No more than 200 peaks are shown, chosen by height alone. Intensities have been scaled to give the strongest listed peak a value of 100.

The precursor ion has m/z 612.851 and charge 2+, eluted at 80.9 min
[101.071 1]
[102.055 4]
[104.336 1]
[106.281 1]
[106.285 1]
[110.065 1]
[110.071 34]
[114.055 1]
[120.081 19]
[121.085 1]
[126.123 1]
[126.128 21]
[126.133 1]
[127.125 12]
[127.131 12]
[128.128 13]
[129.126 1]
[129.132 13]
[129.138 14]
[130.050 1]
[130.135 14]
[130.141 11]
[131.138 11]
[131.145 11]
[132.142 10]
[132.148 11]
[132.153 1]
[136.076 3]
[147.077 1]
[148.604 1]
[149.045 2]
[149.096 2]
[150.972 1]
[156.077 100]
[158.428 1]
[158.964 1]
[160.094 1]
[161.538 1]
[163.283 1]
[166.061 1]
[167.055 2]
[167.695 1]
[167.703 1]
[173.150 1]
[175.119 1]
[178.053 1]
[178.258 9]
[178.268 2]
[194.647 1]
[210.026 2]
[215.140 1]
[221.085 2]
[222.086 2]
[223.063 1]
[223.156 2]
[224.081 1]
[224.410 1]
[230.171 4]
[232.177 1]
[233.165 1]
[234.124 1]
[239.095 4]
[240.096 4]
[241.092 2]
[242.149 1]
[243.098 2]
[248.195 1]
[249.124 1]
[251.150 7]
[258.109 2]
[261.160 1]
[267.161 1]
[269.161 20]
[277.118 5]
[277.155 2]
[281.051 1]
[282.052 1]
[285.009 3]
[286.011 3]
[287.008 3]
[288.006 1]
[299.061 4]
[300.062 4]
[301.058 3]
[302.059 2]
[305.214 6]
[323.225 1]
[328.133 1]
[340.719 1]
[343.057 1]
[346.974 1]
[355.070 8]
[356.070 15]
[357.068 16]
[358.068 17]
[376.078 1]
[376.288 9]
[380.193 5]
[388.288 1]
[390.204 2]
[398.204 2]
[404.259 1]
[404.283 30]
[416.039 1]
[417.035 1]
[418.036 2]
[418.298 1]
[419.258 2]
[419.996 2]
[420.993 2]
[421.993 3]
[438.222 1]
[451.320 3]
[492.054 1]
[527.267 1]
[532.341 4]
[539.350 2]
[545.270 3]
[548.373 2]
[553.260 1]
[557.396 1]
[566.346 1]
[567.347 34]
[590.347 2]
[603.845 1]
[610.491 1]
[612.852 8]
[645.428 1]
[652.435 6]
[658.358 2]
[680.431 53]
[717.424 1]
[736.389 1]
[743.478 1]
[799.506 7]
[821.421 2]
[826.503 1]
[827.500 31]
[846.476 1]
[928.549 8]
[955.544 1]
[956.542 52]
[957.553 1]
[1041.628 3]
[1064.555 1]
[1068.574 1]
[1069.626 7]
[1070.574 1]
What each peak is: 156.077 [y1], 269.161 [y2], 398.204 [y3], 545.270 [y4], 658.358 [y5], 821.421 [y6], 404.283 [b1], 567.347 [b2], 680.431 [b3], 827.500 [b4], 956.542 [b5], 1069.626 [b6], 251.150 [y2-H2O], 380.193 [y3-H2O], 527.267 [y4-H2O], 376.288 [a1], 539.350 [a2], 652.435 [a3], 799.506 [a4], 928.549 [a5], 1041.628 [a6], 603.845 [precursor-H2O^2+], 612.852 [precursor^2+], 233.165 [internal LF-CO], 249.124 [internal FE-CO], 261.160 [internal LF], 277.118 [internal FE], 277.155 [internal YL], 390.204 [internal LFE], 102.055 [imm. E], 110.071 [imm. H], 120.081 [imm. F], 136.076 [imm. Y], 305.214 [cleaved tag], 126.123 [reporter ion], 126.128 [reporter ion], 126.133 [reporter ion], 127.125 [reporter ion], 127.131 [reporter ion], 128.128 [reporter ion], 129.126 [reporter ion], 129.132 [reporter ion], 129.138 [reporter ion], 130.135 [reporter ion], 130.141 [reporter ion], 131.138 [reporter ion], 131.145 [reporter ion], 132.142 [reporter ion], 132.148 [reporter ion], 132.153 [reporter ion], 121.085 [imm. F M+1], 957.553 [b5 M+1]
Peptide matches: {"[TMTpro]-VYLFELH": "firm"}
PTMs: a TMTpro tag on the N-terminus
Theoretical neutral mass: 1223.6875 Da
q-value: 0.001
Organism: Mus musculus
Neutral mass: 1223.687 Da
Residues whose order the peaks leave open: none

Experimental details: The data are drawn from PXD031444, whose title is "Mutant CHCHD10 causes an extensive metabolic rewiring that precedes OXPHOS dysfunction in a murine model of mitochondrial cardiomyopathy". The sample was sourced from Mus musculus. The sample: material: heart. The peptides come from proteins digested with trypsin. These are HCD spectra acquired on Orbitrap Fusion Lumos.